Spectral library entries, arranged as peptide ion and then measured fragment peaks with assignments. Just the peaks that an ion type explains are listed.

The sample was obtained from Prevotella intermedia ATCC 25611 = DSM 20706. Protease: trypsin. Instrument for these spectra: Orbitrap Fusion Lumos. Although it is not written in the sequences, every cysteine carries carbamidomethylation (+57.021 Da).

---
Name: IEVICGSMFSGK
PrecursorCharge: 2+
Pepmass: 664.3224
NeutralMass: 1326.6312
mz_values: [120.080,129.102,130.086,133.043,147.113,185.165,201.123,204.134,213.160,215.139,229.118,235.107,243.134,246.127,274.122,291.166,331.143,342.202,436.132,437.182,438.234,569.276,656.306,713.329,855.349,856.333,873.359,986.442,1085.511,1214.551]
intensity_values: [16,18,5,7,7,23,4,4,9,45,5,4,100,11,8,15,14,42,4,7,17,6,6,38,4,6,86,49,29,10]
ann: ["immonium F","y_1-H2O","y_1-NH3","immonium C(cam)","y_1","int VI-CO","int EV-CO","y_2","int VI","a_2","int EV","int FS","b_2","int IC-CO","int IC","y_3","int ICG","b_3","int CGSM","y_8^2","y_4","y_5","y_6","y_7","y_8-H2O","y_8-NH3","y_8","y_9","y_10","y_11"]
Match probability: 0.99

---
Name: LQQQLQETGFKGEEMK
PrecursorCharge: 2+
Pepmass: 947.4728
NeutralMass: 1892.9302
mz_values: [129.102,147.113,225.123,242.150,257.124,278.153,353.182,370.208,407.195,444.212,481.241,498.268,504.741,583.357,593.260,611.352,721.354,817.898,818.391,882.416,925.444,1026.492,1155.531,1266.568,1283.595,1396.677,1507.702,1524.736,1652.783]
intensity_values: [28,21,25,86,40,29,36,51,29,18,29,40,16,16,57,16,44,18,54,33,43,67,63,68,71,100,28,35,25]
ann: ["y_1-H2O","y_1","b_2-NH3","b_2","int QQ","y_2","b_3-NH3","b_3","y_3","int KGEE","b_4-NH3","b_4","y_9-H2O^2","a_5","y_5","b_5","y_6","y_14-H2O^2","y_14-NH3^2","y_15-NH3^2","y_8","y_9","y_10","y_11-NH3","y_11","y_12","y_13-NH3","y_13","y_14"]
Match probability: 0.99

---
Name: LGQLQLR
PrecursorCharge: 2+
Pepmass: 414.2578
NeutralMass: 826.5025
mz_values: [84.044,86.096,101.071,143.117,158.092,171.112,175.119,186.087,242.150,271.176,288.203,299.171,399.234,416.262,529.345,657.405,697.397,714.425]
intensity_values: [6,99,23,13,5,23,28,10,8,6,13,12,10,21,42,24,18,100]
ann: ["immonium Q-NH3","immonium L/I","immonium Q","a_2","y_1-NH3","b_2","y_1","int GQ","int QL","a_3","y_2","b_3","y_3-NH3","y_3","y_4","y_5","y_6-NH3","y_6"]
Match probability: 0.99